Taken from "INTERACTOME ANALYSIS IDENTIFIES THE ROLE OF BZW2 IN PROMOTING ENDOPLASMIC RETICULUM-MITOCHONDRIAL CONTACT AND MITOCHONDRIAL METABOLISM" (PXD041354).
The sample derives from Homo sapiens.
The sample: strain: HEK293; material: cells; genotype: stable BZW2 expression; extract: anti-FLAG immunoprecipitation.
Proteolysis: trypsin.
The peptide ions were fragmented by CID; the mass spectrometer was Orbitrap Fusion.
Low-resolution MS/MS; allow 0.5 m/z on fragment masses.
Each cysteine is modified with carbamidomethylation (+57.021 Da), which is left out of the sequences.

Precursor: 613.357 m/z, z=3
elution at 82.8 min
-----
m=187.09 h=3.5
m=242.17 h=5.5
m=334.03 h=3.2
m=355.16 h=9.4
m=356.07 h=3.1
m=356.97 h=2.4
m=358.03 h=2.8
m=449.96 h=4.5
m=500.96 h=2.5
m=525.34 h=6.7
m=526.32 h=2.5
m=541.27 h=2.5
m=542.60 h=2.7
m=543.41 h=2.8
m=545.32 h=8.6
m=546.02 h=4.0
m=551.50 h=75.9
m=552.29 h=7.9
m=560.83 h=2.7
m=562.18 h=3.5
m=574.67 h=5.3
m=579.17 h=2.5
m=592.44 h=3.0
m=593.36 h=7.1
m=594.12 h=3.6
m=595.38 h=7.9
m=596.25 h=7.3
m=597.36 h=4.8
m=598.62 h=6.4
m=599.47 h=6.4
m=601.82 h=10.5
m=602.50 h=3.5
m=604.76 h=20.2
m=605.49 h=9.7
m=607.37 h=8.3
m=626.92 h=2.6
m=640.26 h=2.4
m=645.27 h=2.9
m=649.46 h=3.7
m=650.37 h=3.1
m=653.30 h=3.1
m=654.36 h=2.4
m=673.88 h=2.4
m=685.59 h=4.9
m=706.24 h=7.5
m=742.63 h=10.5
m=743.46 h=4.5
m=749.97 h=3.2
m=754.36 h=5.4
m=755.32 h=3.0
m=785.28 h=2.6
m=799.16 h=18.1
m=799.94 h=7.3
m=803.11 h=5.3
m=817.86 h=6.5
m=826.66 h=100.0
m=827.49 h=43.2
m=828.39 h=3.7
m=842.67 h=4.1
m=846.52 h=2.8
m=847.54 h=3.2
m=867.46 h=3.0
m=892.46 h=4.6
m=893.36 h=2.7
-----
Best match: SVPLAATSMLITQGLISK[Label:13C(6)15N(2)] - 0.99
Share of listed intensity explained: 35%
Backbone bonds with an ion: 8 of 17
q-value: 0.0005
From protein: OCIA domain-containing protein 1 (OCIAD1, Q9NX40)
Position in protein: 47-64
Precursor neutral mass: 1837.049 Da
Fragment annotation: 187.09: b2, 242.17: y2, 355.16: y3, 356.07: y3 M+1, 525.34: y5, 526.32: y5 M+1, 607.37: prec-H2O^3, 640.26: b7, 653.30: y6, 742.63: b15^2, 754.36: y7, 755.32: y7 M+1, 799.16: b16^2, 826.66: y16^2, 867.46: y8